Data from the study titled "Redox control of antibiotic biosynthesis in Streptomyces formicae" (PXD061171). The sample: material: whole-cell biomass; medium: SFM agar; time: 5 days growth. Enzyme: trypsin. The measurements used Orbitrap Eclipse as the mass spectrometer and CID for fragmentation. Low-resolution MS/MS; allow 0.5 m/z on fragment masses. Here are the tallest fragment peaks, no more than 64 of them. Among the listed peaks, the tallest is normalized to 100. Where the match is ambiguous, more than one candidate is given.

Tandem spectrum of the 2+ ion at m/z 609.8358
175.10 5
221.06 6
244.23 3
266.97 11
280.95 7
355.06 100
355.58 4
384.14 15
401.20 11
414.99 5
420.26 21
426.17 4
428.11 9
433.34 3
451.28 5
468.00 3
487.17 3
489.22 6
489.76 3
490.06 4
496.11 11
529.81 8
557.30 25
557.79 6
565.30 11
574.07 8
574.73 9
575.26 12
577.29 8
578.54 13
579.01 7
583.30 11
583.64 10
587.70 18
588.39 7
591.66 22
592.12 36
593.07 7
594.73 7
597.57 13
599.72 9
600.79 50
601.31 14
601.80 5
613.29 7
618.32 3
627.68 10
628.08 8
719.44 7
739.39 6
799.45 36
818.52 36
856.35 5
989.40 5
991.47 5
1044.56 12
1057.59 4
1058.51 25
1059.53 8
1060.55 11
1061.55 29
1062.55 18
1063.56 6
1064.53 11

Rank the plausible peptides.
[+304.2071]-DGELVPER
How sure: 0.95
Close rivals: nothing close

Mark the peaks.
y1+ = 175.10, y3-NH3+ = 384.14, y3+ = 401.20, b1+ = 420.26, b3-H2O+ = 588.39, precursor-H2O++ = 600.79, y5+ = 613.29, b4+ = 719.44, y7+ = 799.45, b5+ = 818.52, b7+ = 1044.56

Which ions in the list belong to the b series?
b1, b4, b5 and b7.